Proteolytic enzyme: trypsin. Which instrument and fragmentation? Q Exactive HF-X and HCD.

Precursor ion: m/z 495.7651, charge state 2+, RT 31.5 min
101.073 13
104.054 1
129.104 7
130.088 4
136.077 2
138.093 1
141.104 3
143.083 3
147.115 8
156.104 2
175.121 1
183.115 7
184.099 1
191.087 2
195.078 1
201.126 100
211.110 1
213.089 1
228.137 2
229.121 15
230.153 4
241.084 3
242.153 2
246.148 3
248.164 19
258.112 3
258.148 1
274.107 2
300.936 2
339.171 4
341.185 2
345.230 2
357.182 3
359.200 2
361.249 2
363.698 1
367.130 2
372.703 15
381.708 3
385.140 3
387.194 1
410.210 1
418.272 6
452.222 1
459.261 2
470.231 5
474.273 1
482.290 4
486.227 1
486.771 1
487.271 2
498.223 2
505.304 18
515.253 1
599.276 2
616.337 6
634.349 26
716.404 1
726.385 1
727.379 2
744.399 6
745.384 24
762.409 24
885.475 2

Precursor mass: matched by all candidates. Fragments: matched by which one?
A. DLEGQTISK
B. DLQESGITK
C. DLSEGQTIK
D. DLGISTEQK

Which one? B, DLQESGITK.

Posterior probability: 99%
Peak identities: 147.115 is y1 +K, 248.164 is y2 +T, 361.249 is y3 +I, 418.272 is y4 +G, 505.304 is y5 +S, 634.349 is y6 +E, 762.409 is y7 +Q, 381.708 is y7++, 229.121 is b2 +DL, 357.182 is b3 +Q, 486.227 is b4 +E, 129.104 is y1-H2O, 130.088 is y1-NH3, 230.153 is y2-H2O, 616.337 is y6-H2O, 744.399 is y7-H2O, 745.384 is y7-NH3, 372.703 is y7-H2O++, 211.110 is b2-H2O, 339.171 is b3-H2O, 201.126 is a2, 242.153 is int. LQ, 258.112 is int. QE, 258.148 is int. SGI, 274.107 is int. ESG, 359.200 is int. SGIT, 387.194 is int. ESGI, 101.073 is imm. Q